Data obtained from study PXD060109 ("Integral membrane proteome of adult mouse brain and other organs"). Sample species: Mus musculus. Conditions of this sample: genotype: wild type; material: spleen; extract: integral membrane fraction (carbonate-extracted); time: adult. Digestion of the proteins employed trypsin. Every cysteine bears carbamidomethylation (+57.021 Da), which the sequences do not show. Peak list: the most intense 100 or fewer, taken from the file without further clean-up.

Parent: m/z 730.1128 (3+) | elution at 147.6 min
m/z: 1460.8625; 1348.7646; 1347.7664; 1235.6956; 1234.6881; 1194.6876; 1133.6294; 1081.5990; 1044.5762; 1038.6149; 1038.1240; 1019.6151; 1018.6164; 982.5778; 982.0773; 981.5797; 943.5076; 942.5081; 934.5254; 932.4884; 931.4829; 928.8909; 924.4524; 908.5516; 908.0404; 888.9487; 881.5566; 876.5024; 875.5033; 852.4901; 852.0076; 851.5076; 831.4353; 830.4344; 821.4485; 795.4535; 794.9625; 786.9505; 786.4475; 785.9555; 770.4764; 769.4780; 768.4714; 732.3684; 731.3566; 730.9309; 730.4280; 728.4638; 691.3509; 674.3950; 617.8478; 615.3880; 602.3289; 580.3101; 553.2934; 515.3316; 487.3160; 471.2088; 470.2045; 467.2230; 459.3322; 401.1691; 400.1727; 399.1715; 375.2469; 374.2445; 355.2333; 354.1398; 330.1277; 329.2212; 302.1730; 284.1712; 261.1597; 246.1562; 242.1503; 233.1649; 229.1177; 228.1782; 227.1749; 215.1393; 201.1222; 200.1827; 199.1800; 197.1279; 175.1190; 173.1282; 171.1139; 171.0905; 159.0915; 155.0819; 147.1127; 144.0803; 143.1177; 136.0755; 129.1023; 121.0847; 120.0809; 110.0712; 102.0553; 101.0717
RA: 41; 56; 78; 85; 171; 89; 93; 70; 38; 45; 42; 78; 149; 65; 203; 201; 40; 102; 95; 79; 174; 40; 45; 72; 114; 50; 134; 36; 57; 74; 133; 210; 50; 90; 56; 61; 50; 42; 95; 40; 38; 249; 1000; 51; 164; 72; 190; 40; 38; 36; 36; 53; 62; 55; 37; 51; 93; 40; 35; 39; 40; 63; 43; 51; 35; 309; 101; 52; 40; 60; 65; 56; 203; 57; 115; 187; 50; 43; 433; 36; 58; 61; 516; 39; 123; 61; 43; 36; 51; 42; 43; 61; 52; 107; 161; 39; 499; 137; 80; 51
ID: ILFLLQLLTDHIPGVGLVAR
ID confidence: firm, 99%
Mods: none
Error: +1.0 ppm
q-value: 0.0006
Source protein: Peroxisomal membrane protein PEX16 (Pex16, Q91XC9)
Protein positions: 299-318
Taxon: Mus musculus
Observed mass: 2187.317 Da
Explained peaks:
- 101.0717: imm Q
- 110.0712: imm H
- 120.0809: imm F
- 121.0847: imm F M+1
- 143.1177: int. GL-CO
- 155.0819: int. PG
- 171.1139: int. GL
- 175.1190: y1
- 197.1279: int. LT-H2O
- 199.1800: a2
- 200.1827: a2 M+1
- 215.1393: int. LT
- 227.1749: b2
- 228.1782: b2 M+1
- 233.1649: int. LF-CO
- 242.1503: int. LQ
- 246.1562: y2
- 261.1597: int. LF
- 354.1398: int. TDH
- 355.2333: int. LLQ
- 374.2445: b3
- 375.2469: b3 M+1
- 467.2230: int. LTDH
- 515.3316: y5
- 617.8478: y12 2+
- 674.3950: y13 2+
- 728.4638: b6
- 768.4714: y8
- 769.4780: y8 M+1
- 770.4764: y8 M+2
- 785.9555: y15-H2O 2+
- 786.4475: y15-NH3 2+
- 786.9505: y15-NH3 2+ M+1
- 794.9625: y15 2+
- 851.5076: y16 2+
- 852.0076: y16 2+ M+1
- 881.5566: y9
- 908.0404: y17 2+
- 981.5797: y18 2+
- 982.0773: y18 2+ M+1
- 982.5778: y18 2+ M+2
- 1018.6164: y10
- 1019.6151: y10 M+1
- 1038.1240: y19 2+
- 1133.6294: y11
- 1234.6881: y12
- 1235.6956: y12 M+1
- 1347.7664: y13
- 1348.7646: y13 M+1
- 1460.8625: y14